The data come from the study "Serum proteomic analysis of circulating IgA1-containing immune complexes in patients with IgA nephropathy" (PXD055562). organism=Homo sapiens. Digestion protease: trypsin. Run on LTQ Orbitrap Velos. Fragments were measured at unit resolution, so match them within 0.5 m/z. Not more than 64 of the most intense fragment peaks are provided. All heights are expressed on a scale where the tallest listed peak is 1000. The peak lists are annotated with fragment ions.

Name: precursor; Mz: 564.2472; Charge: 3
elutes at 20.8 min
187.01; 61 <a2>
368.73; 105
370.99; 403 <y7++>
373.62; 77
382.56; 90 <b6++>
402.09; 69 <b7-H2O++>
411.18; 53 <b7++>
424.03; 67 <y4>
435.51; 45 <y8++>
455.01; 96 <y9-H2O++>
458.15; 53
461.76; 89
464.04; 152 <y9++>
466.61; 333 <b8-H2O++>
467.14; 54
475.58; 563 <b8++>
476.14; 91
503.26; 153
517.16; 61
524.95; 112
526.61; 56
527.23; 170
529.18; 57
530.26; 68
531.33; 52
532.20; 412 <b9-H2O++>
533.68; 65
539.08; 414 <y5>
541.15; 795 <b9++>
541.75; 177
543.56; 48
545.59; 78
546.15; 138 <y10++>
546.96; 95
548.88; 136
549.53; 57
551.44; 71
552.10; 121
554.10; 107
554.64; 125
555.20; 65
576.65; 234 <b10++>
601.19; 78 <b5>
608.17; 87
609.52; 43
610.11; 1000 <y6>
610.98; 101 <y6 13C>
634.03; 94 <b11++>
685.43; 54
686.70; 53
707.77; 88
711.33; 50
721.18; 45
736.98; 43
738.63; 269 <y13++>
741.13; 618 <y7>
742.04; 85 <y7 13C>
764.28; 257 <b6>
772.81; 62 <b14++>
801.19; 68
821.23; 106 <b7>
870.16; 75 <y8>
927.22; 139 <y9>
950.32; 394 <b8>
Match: TLRETYGEMADCCAK
Estimated confidence: 99%
Close rivals: none
PTMs: none | Molecular formula: C68H111N19O25S3 | Calculated monoisotopic mass: 1689.7161 Da | Precursor error: +2.2 ppm | Share of listed intensity explained: 71% | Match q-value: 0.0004 | From protein: Albumin (ALB, P02768) | Protein positions: 103-117 | Organism: Homo sapiens | Precursor neutral mass: 1689.720 Da | Termini: one end was not made by the enzyme